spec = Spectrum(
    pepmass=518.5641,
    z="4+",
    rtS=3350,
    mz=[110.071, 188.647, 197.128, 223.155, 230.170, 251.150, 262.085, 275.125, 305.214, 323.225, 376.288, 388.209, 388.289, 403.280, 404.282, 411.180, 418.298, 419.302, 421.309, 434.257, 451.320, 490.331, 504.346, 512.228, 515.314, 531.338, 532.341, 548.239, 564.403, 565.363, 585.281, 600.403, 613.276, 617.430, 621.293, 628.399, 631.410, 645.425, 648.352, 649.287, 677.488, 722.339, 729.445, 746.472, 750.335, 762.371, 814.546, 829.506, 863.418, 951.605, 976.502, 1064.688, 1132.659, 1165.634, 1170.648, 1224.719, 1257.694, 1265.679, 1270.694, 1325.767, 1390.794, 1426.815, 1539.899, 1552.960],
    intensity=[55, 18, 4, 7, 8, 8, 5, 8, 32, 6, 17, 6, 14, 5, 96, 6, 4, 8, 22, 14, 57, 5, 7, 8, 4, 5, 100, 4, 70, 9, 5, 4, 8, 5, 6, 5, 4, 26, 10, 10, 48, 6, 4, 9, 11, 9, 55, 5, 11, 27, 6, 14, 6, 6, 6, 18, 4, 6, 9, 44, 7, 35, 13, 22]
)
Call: (+304.21)-VQLTTC(+57.02)IHHIIK(+304.21) (prob. 99%)
Modified residues: a TMTpro tag on the N-terminus, carbamidomethylation on C6 and a TMTpro tag on K12; Molecular formula: C81[13C]14H161N21[15N]4O23S; Theoretical neutral mass: 2070.2269 Da; Intensity explained: 75%; Neutral mass: 2070.227 Da; Order not shown by the fragments: none
Peak labels: 110.071 H immonium, 223.155 int IH-CO, 251.150 int IH, 262.085 int TC(+57.02), 275.125 int HH, 305.214 tag ion, 376.288 a1, 388.209 int IHH, 404.282 b1, 411.180 int C(+57.02)IH, 451.320 y1, 504.346 a2, 512.228 int TC(+57.02)IH, 515.314 b2-NH3, 532.341 b2, 548.239 int C(+57.02)IHH, 564.403 y2, 617.430 a3, 628.399 b3-NH3, 645.425 b3, 677.488 y3, 729.445 b4-NH3, 746.472 b4, 814.546 y4, 829.506 b5-H2O, 951.605 y5, 1064.688 y6, 1224.719 y7, 1257.694 b8, 1325.767 y8, 1426.815 y9, 1539.899 y10

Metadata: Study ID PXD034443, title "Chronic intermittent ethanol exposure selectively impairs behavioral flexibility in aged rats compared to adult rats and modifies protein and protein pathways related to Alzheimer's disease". The biological source of the sample is Rattus norvegicus. Conditions of this sample: material: hippocampus; time: young adult (8 weeks old at start); tmt mix: ethanol gavage and water gavage rats; fraction: 18. Digestion protease: trypsin. Note that the instrument was Q Exactive HF.